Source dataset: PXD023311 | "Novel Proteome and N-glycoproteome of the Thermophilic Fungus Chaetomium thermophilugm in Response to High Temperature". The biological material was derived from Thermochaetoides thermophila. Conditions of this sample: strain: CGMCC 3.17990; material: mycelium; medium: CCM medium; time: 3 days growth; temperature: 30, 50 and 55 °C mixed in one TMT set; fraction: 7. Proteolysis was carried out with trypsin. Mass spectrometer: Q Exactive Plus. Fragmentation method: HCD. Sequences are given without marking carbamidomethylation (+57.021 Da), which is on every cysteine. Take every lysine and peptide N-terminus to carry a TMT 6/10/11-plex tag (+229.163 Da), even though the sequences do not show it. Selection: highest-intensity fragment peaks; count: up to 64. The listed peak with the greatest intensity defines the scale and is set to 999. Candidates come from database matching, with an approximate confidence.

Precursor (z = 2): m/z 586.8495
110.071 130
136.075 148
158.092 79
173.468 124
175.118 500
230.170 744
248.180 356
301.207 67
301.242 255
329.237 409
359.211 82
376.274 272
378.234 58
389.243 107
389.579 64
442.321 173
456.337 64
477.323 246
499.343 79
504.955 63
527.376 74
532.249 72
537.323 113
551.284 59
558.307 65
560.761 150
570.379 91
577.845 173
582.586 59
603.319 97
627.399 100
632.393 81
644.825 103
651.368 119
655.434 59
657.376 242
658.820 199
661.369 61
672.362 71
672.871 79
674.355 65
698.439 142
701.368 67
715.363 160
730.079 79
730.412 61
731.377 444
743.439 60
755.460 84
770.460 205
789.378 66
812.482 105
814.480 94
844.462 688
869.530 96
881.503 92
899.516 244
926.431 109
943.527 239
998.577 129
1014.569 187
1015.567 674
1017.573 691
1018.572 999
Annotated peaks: 175.12 [y1 +R], 603.32 [y7], 674.36 [y8 +A], 731.38 [y9 +G], 844.46 [y10 +L], 329.24 [b1 +V], 442.32 [b2 +L], 499.34 [b3 +G], 570.38 [b4 +A], 627.40 [b5 +G], 698.44 [b6 +A], 755.46 [b7 +G], 812.48 [b8 +G], 899.52 [b9 +S], 998.58 [b10 +V], 158.09 [y1-NH3], 881.50 [b9-H2O], 301.24 [a1], 577.85 [prec-H2O^2], 230.17 [tag ion]
Candidate: VLGAGAGGSVR
Confidence: firm
Next best: none
Theoretical neutral mass: 1171.6876 Da | Precursor mass error: -2.7 ppm | Explained intensity: 40% | Cleavages seen: 10 of 10 | Protein: non-specific serine/threonine protein kinase (CTHT_0031400, G0S4L2) | Species: Chaetomium thermophilum | Stretches of unproven order: none